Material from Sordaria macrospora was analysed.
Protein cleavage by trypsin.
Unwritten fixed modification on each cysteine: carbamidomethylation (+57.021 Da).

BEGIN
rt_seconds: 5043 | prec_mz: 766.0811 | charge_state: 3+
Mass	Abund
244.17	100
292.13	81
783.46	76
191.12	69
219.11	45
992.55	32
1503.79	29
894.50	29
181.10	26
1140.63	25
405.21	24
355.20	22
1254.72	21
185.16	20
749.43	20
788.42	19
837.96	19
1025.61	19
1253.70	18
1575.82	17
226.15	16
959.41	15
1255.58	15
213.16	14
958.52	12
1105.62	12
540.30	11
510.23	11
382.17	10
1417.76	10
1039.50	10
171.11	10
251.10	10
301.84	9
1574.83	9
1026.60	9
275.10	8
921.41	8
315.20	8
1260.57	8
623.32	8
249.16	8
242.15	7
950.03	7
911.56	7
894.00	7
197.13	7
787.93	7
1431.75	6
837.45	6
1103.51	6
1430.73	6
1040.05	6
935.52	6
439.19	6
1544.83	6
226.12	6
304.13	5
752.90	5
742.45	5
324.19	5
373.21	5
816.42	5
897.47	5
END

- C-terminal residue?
  Lysine, i.e. K.

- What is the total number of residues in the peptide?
  20 residues.

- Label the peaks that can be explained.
  244.17 (y2 +PK), 373.21 (y3 +E), 783.46 (y7), 911.56 (y8 +K), 1025.61 (y9 +N), 1140.63 (y10 +D), 1253.70 (y11 +L), 1503.79 (y13 +SY), 1574.83 (y14 +A), 787.93 (y14^2), 837.45 (y15^2 +V), 894.00 (y16^2 +L), 219.11 (b2 +AF), 382.17 (b3 +Y), 510.23 (b4 +Q), 623.32 (b5 +L), 226.15 (y2-H2O), 355.20 (y3-H2O), 897.47 (b16-NH3^2), 191.12 (a2), 171.11 (VA internal), 185.16 (LV-CO internal), 213.16 (LV internal), 242.15 (QL internal), 251.10 (SY internal), 292.13 (YQ internal), 405.21 (YQL internal), 540.30 (PSLLE internal)

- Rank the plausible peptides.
  AFYQLVASYLDNKPSLLEPK
Estimated confidence: almost certain

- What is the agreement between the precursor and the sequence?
  m/z calculated: 766.0790. Resulting error: +2.8 ppm.

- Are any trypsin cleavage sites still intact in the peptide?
  There are none.

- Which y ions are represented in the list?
  y2, y3, y7, y8, y9, y10, y11, y13, y14, y15 and y16.